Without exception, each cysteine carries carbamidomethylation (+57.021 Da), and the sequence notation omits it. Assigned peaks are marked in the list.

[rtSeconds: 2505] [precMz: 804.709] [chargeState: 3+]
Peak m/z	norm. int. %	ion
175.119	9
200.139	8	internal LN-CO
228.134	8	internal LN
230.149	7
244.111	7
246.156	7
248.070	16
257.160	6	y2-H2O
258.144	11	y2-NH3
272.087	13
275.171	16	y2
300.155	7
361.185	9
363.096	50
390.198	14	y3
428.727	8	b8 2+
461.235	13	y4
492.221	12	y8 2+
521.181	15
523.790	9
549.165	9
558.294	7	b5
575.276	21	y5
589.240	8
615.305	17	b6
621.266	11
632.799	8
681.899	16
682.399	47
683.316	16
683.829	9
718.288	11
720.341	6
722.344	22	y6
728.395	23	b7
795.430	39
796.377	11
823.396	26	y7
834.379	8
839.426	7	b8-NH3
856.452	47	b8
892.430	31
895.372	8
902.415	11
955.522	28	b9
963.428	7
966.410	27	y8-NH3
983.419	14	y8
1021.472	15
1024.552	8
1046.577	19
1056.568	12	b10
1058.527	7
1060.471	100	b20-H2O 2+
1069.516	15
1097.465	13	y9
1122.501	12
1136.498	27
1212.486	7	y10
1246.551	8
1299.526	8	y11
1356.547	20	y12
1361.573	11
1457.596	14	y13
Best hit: KLNSDGLQVTGSDNCTFNADQK
Conf.: 99%
PTMs: only the fixed ones
From protein: dihydropyrimidinase (A0A7M7G4Q6)
Organism: Nasonia vitripennis
Residues the ladder does not order: K1-D5, Q21-K22

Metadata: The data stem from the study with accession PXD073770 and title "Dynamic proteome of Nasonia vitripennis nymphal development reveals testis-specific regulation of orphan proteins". This one is from Nasonia vitripennis. Digest: trypsin. These spectra were measured on Q Exactive HF.